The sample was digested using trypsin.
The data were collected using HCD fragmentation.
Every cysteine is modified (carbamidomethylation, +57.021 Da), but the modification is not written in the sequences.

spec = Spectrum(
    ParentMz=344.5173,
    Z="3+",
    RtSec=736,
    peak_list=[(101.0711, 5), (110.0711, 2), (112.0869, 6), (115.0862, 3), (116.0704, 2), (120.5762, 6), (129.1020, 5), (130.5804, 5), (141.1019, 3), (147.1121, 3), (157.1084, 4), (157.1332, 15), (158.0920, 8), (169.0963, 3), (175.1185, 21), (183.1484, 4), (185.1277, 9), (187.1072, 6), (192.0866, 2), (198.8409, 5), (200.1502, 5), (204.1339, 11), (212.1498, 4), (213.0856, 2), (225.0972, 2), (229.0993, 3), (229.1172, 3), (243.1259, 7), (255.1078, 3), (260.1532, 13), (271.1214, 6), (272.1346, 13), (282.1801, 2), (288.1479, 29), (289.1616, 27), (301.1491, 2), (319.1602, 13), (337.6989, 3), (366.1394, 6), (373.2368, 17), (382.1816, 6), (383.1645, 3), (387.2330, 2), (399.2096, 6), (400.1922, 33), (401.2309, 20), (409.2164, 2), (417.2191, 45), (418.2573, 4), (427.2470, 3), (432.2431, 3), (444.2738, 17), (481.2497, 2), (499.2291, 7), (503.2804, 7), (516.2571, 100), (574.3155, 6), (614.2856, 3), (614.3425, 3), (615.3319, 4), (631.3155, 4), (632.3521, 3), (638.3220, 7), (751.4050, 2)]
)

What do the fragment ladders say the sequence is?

From precursor m/z 344.5173 and charge 3+, the neutral mass comes to 1030.530 Da.

We read the y series from the C-terminus, starting from water plus a proton (19.018):
y1 175.1185: +156.1007 = R
y2 289.1616: +114.0431 = N
y3 417.2191: +128.0575 = Q
y5 631.3155: +214.0964 = a gap (could be D + V, in either order)
Whole peptide (MH+) minus the last y ion: 400.22 = an unassigned stretch

Reading from the N-terminal end, the b series starts at a proton (1.007):
b2 288.1479: +287.1406 = a gap (could be M + R, or T + W, in either order)
b3 401.2309: +113.0830 = L/I
b4 516.2571: +115.0262 = D
b5 615.3319: +99.0748 = V
The gap from the last b ion to the whole peptide (MH+, less water) is 398.19, which corresponds to an unassigned stretch

From these steps alone: [287.1406]LDVQNR. Each L may be isoleucine.

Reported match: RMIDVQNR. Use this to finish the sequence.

Gap 287.1406 -> RM (287.142)
Its calculated mass is 1030.534 Da, and the precursor gives 1030.530.

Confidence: 0.99
What each peak is:
mz,ion
175.1185,y1 +R
289.1616,y2 +N
417.2191,y3 +Q
631.3155,y5 +DV
288.1479,b2 +RM
401.2309,b3 +I
516.2571,b4 +D
615.3319,b5 +V
157.1084,y1-H2O
158.0920,y1-NH3
272.1346,y2-NH3
399.2096,y3-H2O
400.1922,y3-NH3
614.2856,y5-NH3
271.1214,b2-NH3
499.2291,b4-NH3
260.1532,a2
373.2368,a3
229.1172,internal ID
101.0711,immonium Q
112.0869,immonium R-NH3